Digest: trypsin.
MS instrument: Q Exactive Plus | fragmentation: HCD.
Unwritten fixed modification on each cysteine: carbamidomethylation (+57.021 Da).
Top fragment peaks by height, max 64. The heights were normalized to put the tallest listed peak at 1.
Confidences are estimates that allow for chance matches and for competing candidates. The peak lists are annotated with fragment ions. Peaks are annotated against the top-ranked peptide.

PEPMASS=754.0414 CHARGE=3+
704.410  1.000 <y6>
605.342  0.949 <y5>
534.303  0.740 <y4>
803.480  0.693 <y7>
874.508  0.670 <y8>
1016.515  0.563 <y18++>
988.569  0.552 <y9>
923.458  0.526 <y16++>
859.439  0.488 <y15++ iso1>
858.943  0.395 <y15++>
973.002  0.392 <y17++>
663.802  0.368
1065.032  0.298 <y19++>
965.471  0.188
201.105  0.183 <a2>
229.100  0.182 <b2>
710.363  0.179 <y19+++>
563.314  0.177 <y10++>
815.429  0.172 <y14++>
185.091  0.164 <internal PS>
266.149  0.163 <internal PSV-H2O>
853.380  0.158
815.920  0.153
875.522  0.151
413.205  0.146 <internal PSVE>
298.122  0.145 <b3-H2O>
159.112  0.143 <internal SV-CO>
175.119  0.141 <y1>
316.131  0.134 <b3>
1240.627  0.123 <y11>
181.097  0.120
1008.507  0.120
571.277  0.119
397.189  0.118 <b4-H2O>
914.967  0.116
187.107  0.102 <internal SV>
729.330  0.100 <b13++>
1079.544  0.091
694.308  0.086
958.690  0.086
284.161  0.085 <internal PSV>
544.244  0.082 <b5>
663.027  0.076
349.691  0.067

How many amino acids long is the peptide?
The peptide is 20 residues long.

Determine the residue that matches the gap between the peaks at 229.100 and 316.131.
The gap equals 87.031 and corresponds to serine (S), which has a residue mass of 87.032.

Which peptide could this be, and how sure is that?
#1 MPSVESFELDHNAVVAPYVR (0.99)